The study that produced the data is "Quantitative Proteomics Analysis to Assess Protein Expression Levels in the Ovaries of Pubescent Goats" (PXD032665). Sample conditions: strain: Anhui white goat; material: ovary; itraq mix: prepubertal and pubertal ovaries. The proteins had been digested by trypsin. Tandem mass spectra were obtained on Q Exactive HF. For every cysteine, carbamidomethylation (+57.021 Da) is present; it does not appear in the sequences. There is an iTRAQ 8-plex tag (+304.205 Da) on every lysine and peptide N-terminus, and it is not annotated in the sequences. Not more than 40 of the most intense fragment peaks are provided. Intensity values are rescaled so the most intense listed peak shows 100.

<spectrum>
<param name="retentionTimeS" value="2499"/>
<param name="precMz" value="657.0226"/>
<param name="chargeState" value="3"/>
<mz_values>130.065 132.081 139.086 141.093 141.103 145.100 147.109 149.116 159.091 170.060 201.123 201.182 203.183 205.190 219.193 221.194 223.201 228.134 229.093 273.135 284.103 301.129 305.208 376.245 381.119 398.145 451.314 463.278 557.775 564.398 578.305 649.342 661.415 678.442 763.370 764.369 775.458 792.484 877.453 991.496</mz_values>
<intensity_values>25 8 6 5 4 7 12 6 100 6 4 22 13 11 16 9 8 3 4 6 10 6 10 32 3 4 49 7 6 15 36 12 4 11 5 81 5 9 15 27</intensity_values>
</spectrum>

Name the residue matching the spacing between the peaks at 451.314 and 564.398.
Peak-to-peak difference 113.084; matches leucine or isoleucine (L/I), residue mass 113.084.

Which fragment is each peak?
451.314 y1
564.398 y2
678.442 y3
792.484 y4
376.245 b1
463.278 b2
578.305 b3
649.342 b4
764.369 b5
877.453 b6
991.496 b7
661.415 y3-NH3
775.458 y4-NH3
228.134 int LN
229.093 int NN
273.135 int NW-CO
301.129 int NW
159.091 imm(W)
305.208 whole tag

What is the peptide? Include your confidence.
ASDADLNWNNLK
How sure: 0.99